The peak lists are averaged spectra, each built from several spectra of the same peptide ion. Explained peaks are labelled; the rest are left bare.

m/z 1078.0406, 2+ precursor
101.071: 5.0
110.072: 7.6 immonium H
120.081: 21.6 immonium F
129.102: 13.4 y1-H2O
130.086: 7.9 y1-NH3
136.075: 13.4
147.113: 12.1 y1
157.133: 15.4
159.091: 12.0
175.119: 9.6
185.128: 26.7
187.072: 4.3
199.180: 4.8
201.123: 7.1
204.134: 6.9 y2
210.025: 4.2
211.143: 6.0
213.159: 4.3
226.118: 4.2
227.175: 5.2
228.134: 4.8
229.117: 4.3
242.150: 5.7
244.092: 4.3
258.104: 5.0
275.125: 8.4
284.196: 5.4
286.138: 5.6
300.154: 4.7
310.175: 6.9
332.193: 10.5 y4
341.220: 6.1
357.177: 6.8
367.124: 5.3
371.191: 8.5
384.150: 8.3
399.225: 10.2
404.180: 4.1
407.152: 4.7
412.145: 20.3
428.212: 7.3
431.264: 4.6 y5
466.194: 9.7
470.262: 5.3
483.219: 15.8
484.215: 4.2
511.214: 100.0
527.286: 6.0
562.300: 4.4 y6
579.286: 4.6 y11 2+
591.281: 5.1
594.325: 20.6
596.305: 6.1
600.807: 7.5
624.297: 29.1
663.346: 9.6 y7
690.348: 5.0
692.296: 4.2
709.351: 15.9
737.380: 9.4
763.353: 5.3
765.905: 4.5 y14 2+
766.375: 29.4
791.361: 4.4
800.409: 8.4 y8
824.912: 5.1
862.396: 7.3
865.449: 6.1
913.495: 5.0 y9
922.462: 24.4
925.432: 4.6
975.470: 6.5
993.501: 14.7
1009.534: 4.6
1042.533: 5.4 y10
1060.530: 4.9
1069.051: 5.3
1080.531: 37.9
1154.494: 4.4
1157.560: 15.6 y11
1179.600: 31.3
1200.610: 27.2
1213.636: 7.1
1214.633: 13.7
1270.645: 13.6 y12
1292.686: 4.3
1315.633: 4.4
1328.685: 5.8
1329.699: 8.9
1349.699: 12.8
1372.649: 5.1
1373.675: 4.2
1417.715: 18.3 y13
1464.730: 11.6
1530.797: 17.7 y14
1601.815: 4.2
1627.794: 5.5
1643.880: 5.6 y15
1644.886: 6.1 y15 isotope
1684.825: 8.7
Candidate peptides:
1. Q[Gln->pyro-Glu]EGN[Deamidated]VILFIDELHTMVGAGK, 0.99
Modifications: cyclisation to pyroglutamate on Q1 and deamidation on N4; Explained intensity: 20%; Cleavages seen: 14 of 19; From protein: Chaperone protein ClpB (clpB, P63284); Protein positions: 269-288; Taxon: Escherichia coli

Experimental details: The sample originates from Escherichia coli. Fragmentation was carried out by HCD.